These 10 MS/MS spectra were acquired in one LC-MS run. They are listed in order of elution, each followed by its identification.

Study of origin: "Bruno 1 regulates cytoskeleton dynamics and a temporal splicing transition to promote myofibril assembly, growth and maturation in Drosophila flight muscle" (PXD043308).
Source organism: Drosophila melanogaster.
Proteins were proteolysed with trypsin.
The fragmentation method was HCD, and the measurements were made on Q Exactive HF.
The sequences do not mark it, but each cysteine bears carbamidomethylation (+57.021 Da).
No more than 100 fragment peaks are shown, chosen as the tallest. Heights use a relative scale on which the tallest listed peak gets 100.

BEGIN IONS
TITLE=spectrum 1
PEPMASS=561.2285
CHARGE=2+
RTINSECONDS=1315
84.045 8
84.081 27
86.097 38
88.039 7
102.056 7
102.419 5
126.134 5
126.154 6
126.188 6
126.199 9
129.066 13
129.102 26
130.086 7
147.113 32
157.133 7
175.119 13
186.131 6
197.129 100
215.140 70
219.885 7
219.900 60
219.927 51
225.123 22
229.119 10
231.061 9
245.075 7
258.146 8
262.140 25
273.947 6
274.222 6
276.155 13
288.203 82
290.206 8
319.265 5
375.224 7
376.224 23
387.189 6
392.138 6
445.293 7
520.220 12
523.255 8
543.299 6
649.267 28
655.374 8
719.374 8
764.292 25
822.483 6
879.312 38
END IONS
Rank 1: EIDDEDEEK
Match confidence: 0.99
Theoretical neutral mass: 1120.4408 Da
Matched intensity: 42%
Residues the ladder does not order: E1-I2, D6-E7
Peak labels: 84.05 [imm(E-H2O)], 84.08 [imm(K-NH3)], 86.10 [imm(L/I)], 88.04 [imm(D)], 102.06 [a1], 129.10 [y1-H2O], 130.09 [y1-NH3], 147.11 [y1], 215.14 [a2], 225.12 [b2-H2O], 258.15 [y2-H2O], 276.16 [y2], 387.19 [y3-H2O], 520.22 [y4], 649.27 [y5], 764.29 [y6], 879.31 [y7]

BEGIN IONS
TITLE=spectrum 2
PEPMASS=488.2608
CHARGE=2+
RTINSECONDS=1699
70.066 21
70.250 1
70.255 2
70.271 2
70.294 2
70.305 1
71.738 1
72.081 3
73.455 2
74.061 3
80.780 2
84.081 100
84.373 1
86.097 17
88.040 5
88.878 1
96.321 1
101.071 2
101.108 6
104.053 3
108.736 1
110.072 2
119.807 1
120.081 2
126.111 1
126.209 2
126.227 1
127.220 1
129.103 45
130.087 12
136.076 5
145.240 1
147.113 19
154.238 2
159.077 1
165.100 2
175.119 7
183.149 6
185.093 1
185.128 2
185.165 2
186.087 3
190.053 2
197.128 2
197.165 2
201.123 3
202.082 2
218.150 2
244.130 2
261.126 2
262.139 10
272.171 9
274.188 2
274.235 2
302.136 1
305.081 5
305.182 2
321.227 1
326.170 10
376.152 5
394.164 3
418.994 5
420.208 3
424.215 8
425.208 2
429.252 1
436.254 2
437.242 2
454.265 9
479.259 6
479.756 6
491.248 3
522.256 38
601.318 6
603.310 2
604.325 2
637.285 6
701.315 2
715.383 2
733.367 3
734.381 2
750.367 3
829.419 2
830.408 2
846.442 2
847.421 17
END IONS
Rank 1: KPIDPYDK
Match confidence: 0.99
Theoretical neutral mass: 974.5073 Da
Matched intensity: 73%
Residues the ladder does not order: none
Peak labels: 70.07 [imm(P)], 84.08 [imm(K-NH3)], 86.10 [imm(L/I)], 88.04 [imm(D)], 101.11 [a1], 129.10 [y1-H2O], 130.09 [y1-NH3], 136.08 [imm(Y)], 147.11 [y1], 244.13 [y2-H2O], 262.14 [y2], 321.23 [b3-H2O], 326.17 [PID internal], 376.15 [DPY internal], 424.22 [y7++], 425.21 [y3], 436.25 [b4-H2O], 437.24 [b4-NH3], 454.27 [b4], 479.26 [p-H2O++], 479.76 [p-NH3++], 522.26 [y4], 637.29 [y5], 701.32 [PIDPYD internal], 750.37 [y6], 829.42 [b7], 830.41 [y7-NH3], 847.42 [y7]

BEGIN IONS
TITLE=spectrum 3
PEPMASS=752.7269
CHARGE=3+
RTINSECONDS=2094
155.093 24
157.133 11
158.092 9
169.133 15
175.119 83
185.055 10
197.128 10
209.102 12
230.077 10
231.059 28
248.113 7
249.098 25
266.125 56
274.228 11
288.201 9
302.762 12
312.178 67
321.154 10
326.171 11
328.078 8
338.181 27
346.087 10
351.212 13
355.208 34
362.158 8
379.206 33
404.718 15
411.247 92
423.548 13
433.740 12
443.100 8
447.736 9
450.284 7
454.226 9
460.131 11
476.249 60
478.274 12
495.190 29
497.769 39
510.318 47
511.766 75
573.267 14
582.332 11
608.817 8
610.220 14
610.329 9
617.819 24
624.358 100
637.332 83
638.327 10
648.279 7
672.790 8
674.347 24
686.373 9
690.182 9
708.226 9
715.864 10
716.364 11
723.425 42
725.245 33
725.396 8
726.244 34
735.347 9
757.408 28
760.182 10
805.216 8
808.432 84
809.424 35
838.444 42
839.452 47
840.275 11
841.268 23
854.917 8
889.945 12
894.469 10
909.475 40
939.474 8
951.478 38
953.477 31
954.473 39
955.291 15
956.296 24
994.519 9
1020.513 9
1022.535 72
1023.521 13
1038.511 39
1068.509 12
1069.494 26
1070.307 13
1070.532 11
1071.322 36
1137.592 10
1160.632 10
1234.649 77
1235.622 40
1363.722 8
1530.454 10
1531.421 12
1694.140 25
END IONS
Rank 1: ALGHVAHAHGAPVETPEVQHAK
Match confidence: 0.99
Theoretical neutral mass: 2255.1559 Da
Matched intensity: 37%
Residues the ladder does not order: A1-H4, A6-H7, P16-E17, V18-Q19, H20-K22
Peak labels: 157.13 [a2], 266.13 [AHG internal], 326.17 [PVE internal], 338.18 [y3-NH3], 351.21 [a4], 355.21 [y3], 379.21 [b4], 404.72 [y7++], 447.74 [b9++], 450.28 [a5], 454.23 [PEVQ internal], 476.25 [b10++], 478.27 [b5], 511.77 [b11++], 582.33 [y5], 608.82 [y11-H2O++], 617.82 [y11++], 674.35 [b14++], 686.37 [b7], 715.86 [b15-H2O++], 716.36 [b15-H2O++ isotope], 757.41 [b8], 808.43 [y7], 889.95 [y17++], 894.47 [b9], 909.48 [y8], 939.47 [y18++], 951.48 [b10], 1020.51 [y9-H2O], 1022.54 [b11], 1038.51 [y9], 1137.59 [y10], 1234.65 [y11]

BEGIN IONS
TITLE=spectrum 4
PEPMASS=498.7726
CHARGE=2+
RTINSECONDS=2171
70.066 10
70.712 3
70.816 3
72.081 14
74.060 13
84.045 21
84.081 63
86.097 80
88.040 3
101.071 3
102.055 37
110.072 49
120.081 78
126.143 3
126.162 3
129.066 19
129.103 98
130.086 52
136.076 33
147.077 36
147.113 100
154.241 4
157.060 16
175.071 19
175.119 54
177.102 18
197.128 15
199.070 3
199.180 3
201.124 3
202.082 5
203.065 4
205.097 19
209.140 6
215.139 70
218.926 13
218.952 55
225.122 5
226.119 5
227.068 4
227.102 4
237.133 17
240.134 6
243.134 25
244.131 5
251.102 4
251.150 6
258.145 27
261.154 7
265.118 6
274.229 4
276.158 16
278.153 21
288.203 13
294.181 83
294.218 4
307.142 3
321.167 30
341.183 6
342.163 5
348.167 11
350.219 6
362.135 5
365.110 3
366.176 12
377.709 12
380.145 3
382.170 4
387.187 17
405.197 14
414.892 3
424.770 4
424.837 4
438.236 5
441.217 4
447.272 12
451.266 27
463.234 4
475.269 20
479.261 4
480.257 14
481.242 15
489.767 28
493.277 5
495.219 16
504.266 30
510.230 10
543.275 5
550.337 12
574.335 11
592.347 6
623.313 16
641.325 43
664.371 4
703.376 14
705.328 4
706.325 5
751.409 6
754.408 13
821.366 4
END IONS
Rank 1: ELIHVEEK
Match confidence: 0.99
Theoretical neutral mass: 995.5288 Da
Matched intensity: 56%
Residues the ladder does not order: E1-L2
Peak labels: 72.08 [imm(V)], 84.05 [imm(E-H2O)], 84.08 [imm(K-NH3)], 86.10 [imm(L/I)], 102.06 [a1], 110.07 [imm(H)], 129.10 [y1-H2O], 130.09 [y1-NH3], 147.11 [y1], 209.14 [HV-CO internal], 215.14 [a2], 225.12 [b2-H2O], 237.13 [HV internal], 243.13 [b2], 251.15 [IH internal], 258.15 [y2-H2O], 276.16 [y2], 321.17 [y5++], 348.17 [HVE-H2O internal], 350.22 [IHV internal], 366.18 [HVE internal], 377.71 [y6++], 387.19 [y3-H2O], 405.20 [y3], 475.27 [b4-H2O], 479.26 [IHVE internal], 489.77 [p-H2O++], 493.28 [b4], 495.22 [HVEE internal], 504.27 [y4], 574.34 [b5-H2O], 592.35 [b5], 623.31 [y5-H2O], 641.33 [y5], 703.38 [b6-H2O], 754.41 [y6]
Probable co-eluting peptide: EDSNVYIR [z=2] - 175.12 [y1], 288.20 [y2], 451.27 [y3], 550.34 [y4], 751.41 [y6], 821.37 [b7]

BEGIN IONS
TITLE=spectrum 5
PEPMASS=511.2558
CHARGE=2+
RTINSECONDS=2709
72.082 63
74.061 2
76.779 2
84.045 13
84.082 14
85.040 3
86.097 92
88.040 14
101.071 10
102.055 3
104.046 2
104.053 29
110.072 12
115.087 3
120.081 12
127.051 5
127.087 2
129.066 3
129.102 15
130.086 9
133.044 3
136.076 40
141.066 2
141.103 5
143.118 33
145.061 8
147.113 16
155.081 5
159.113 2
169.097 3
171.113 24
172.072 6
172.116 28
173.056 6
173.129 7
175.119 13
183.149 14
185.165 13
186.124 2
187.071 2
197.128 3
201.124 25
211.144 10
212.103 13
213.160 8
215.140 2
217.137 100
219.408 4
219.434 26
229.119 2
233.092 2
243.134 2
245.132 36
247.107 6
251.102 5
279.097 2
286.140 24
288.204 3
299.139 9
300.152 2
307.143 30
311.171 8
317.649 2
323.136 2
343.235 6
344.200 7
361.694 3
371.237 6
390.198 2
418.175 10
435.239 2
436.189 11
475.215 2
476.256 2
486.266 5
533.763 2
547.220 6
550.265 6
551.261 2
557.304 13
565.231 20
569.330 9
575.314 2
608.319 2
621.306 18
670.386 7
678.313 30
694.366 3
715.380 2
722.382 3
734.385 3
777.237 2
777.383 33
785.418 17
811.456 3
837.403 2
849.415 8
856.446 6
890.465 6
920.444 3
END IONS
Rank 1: MLVIEECK
Match confidence: 0.99
Theoretical neutral mass: 1020.4984 Da
Matched intensity: 50%
Residues the ladder does not order: none
Peak labels: 72.08 [imm(V)], 84.05 [imm(E-H2O)], 84.08 [imm(K-NH3)], 86.10 [imm(L/I)], 102.06 [imm(E)], 104.05 [imm(M)], 129.10 [y1-H2O], 130.09 [y1-NH3], 133.04 [imm(C(cam))], 147.11 [y1], 185.17 [LV-CO internal], 213.16 [LV internal], 215.14 [IE-CO internal], 217.14 [a2], 243.13 [IE internal], 245.13 [b2], 307.14 [y2], 344.20 [b3], 418.18 [y3-H2O], 436.19 [y3], 547.22 [y4-H2O], 565.23 [y4], 678.31 [y5], 777.38 [y6], 890.47 [y7]

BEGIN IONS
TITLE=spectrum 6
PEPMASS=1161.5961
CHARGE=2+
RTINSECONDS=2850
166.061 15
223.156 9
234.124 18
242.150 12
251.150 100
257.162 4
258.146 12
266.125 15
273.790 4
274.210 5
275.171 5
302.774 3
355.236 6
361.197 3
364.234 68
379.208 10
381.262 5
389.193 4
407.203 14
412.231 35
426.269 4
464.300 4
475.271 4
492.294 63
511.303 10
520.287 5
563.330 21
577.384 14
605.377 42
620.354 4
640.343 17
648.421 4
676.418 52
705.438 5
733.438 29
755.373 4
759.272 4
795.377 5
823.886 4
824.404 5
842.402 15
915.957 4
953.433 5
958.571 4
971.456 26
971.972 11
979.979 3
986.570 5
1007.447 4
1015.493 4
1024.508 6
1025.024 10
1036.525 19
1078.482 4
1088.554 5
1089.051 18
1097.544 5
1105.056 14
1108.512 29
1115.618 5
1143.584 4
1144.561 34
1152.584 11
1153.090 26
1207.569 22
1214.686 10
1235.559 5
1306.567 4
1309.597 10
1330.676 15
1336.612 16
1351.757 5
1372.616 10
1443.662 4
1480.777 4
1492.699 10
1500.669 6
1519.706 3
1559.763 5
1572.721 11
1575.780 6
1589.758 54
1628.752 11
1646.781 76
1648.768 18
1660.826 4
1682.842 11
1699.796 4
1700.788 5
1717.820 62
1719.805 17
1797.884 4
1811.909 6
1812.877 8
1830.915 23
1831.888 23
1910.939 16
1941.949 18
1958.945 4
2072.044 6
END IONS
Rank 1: IHIQLAGPGVEVHESDEVHQK
Match confidence: 0.99
Theoretical neutral mass: 2321.1764 Da
Matched intensity: 77%
Residues the ladder does not order: G9-V10
Peak labels: 223.16 [a2], 242.15 [IQ internal], 251.15 [b2], 257.16 [y2-H2O], 258.15 [y2-NH3], 266.13 [HQ internal], 275.17 [y2], 355.24 [IQL internal], 364.23 [b3], 379.21 [HIQ internal], 412.23 [y3], 426.27 [IQLA internal], 464.30 [a4], 475.27 [b4-NH3], 492.29 [b4], 511.30 [y4], 577.38 [a5], 605.38 [b5], 640.34 [y5], 648.42 [a6], 676.42 [b6], 705.44 [a7], 733.44 [b7], 755.37 [y6], 795.38 [y14++], 823.89 [y15++], 824.40 [y7-H2O], 842.40 [y7], 915.96 [y17++], 953.43 [y8-H2O], 971.46 [y8], 979.98 [y18++], 986.57 [b10], 1015.49 [b19-H2O++], 1024.51 [b19++], 1036.53 [y19++], 1088.55 [b20++], 1105.06 [y20++], 1108.51 [y9], 1115.62 [b11], 1152.58 [p-H2O++], 1153.09 [p-NH3++], 1207.57 [y10], 1214.69 [b12], 1336.61 [y11], 1351.76 [b13], 1480.78 [b14], 1492.70 [y13], 1572.72 [y14-NH3], 1589.76 [y14], 1628.75 [y15-H2O], 1646.78 [y15], 1682.84 [b16], 1699.80 [y16-H2O], 1700.79 [y16-NH3], 1717.82 [y16], 1811.91 [b17], 1812.88 [y17-H2O], 1830.92 [y17], 1910.94 [b18], 1941.95 [y18-NH3], 1958.95 [y18], 2072.04 [y19]

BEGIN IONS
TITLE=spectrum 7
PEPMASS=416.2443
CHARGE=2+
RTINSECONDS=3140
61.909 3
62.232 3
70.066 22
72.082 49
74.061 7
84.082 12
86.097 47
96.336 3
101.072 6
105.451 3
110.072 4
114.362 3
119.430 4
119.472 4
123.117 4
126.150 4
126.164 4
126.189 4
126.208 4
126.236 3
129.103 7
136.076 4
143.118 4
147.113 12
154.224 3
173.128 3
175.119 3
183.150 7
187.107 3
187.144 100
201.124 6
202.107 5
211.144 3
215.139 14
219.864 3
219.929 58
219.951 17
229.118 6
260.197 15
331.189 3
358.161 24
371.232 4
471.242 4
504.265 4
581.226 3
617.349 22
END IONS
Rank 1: TLLDEIK
Match confidence: 0.90
Theoretical neutral mass: 830.4749 Da
Matched intensity: 54%
Residues the ladder does not order: T1-L2, D4-E5
Peak labels: 74.06 [a1], 84.08 [imm(K-NH3)], 86.10 [imm(L/I)], 129.10 [y1-H2O], 147.11 [y1], 187.14 [a2], 201.12 [LD-CO internal], 215.14 [b2], 229.12 [LD internal], 260.20 [y2], 358.16 [LDE internal], 371.23 [y3-H2O], 471.24 [LLDE internal], 504.27 [y4], 617.35 [y5]

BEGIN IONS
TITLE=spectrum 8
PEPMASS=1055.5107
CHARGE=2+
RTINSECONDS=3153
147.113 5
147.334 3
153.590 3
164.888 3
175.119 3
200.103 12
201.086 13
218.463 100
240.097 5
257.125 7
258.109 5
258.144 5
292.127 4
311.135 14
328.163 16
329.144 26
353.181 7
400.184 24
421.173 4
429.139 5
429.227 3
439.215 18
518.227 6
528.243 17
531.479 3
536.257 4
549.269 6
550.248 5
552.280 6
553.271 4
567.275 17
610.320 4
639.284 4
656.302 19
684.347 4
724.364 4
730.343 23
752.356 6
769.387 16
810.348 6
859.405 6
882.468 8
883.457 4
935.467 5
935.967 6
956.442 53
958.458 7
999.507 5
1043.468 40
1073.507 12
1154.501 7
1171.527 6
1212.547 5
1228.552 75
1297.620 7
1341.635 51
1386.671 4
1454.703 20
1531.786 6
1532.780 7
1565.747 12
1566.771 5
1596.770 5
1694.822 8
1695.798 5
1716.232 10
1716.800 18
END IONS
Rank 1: AEQAQQLLGQSPEYQYEK
Match confidence: 0.99
Theoretical neutral mass: 2109.0015 Da
Matched intensity: 66%
Residues the ladder does not order: A1-E2, P12-E13, Y16-E17
Peak labels: 147.11 [y1], 200.10 [QA internal], 201.09 [b2], 240.10 [EQ-H2O internal], 257.13 [QQ internal], 258.11 [EQ internal], 258.14 [y2-H2O], 292.13 [YQ internal], 311.14 [b3-H2O], 328.16 [QAQ internal], 329.14 [b3], 400.18 [b4], 421.17 [EYQ internal], 439.22 [y3], 518.23 [PEYQ internal], 528.24 [b5], 549.27 [y4-H2O], 550.25 [y4-NH3], 567.28 [y4], 639.28 [b6-NH3], 656.30 [b6], 730.34 [y5], 752.36 [b7-NH3], 769.39 [b7], 882.47 [b8], 956.44 [y7], 1043.47 [y8], 1154.50 [y9-NH3], 1171.53 [y9], 1228.55 [y10], 1341.64 [y11], 1454.70 [y12], 1565.75 [y13-NH3]

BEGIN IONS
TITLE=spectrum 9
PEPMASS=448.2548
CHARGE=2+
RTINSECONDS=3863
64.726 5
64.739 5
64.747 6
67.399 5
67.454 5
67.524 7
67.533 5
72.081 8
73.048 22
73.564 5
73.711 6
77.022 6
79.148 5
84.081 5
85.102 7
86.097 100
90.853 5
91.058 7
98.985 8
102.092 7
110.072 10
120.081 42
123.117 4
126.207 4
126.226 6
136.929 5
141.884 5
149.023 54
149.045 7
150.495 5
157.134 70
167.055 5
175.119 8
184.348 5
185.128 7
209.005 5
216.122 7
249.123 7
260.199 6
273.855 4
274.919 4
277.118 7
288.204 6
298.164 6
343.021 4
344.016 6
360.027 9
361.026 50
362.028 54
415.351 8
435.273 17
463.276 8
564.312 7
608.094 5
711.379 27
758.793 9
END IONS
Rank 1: AIFEFLR
Match confidence: 0.99
Theoretical neutral mass: 894.4963 Da
Matched intensity: 39%
Residues the ladder does not order: A1-I2
Peak labels: 86.10 [imm(L/I)], 120.08 [imm(F)], 157.13 [a2], 175.12 [y1], 185.13 [b2], 288.20 [y2], 435.27 [y3], 564.31 [y4], 711.38 [y5]

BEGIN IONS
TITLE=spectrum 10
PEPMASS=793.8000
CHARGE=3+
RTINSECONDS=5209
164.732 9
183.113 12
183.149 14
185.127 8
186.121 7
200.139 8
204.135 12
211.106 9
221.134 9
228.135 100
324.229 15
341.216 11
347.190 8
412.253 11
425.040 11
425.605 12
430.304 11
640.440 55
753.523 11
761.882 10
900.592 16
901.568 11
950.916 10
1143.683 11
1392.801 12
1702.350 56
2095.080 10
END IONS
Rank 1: INIAIVQHVTFNEFLPILLGK
Match confidence: 0.90
Theoretical neutral mass: 2378.3726 Da
Matched intensity: 60%
Residues the ladder does not order: I1-N2, I5-F11, N12-E13, P16-I17, G20-K21
Peak labels: 185.13 [IA internal], 200.14 [a2], 204.14 [y2], 211.11 [b2-NH3], 228.14 [b2], 324.23 [LPI internal], 341.22 [b3], 412.25 [b4], 430.30 [y4], 640.44 [y6], 753.52 [y7], 900.59 [y8], 1143.68 [y10]